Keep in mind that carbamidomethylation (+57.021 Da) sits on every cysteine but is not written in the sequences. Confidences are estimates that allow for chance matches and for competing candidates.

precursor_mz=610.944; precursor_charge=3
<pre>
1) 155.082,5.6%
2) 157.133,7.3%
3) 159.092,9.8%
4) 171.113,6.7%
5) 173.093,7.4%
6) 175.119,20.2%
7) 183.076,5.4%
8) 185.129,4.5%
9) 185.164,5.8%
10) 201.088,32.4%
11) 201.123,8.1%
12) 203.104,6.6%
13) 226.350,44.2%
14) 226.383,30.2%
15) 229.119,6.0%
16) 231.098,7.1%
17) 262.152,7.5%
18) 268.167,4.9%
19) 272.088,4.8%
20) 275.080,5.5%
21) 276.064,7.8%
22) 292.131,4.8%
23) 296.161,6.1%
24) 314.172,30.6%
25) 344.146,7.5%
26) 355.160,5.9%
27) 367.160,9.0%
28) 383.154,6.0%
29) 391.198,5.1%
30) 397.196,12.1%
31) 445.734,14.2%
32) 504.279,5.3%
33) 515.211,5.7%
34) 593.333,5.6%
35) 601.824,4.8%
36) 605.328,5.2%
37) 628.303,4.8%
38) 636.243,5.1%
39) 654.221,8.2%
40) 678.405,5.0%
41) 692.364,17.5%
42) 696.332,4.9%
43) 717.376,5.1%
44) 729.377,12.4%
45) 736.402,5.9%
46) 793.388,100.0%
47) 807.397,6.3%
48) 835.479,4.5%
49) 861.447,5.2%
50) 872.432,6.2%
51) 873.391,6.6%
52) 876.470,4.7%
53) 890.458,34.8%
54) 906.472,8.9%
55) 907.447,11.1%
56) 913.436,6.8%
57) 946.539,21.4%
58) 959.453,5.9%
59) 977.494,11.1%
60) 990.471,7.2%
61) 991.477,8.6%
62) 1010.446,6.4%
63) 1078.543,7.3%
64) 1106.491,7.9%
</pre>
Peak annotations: 175.119 y1; 262.152 y2; 391.198 y3; 504.279 y4; 605.328 y5; 692.364 y6; 890.458 y8; 445.734 y8^2+; 977.494 y9; 1078.543 y10; 276.064 b2; 654.221 b6; 292.131 internal YGA
Proposed sequence: DCSYGAVTSPTSTLESR
Assignment confidence: near certain
Elemental formula: C74H119N21O31S; Calculated monoisotopic mass: 1829.8102 Da; Backbone bonds with an ion: 11 of 16; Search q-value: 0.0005; Neutral mass: 1829.810 Da
Likely co-fragmented peptide: EAIIPGSVYDR (2+, m/z 610.32): 201.088 b2; 314.172 b3; 696.332 y6; 793.388 y7; 906.472 y8

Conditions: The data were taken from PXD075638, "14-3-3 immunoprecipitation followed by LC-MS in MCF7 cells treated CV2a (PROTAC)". Organism: Homo sapiens. Conditions of this sample: strain: MCF7; material: cells; extract: pan-14-3-3 immunoprecipitation. Cleavage enzyme: trypsin. Spectra were acquired by HCD fragmentation; the instrument was Orbitrap Exploris 480.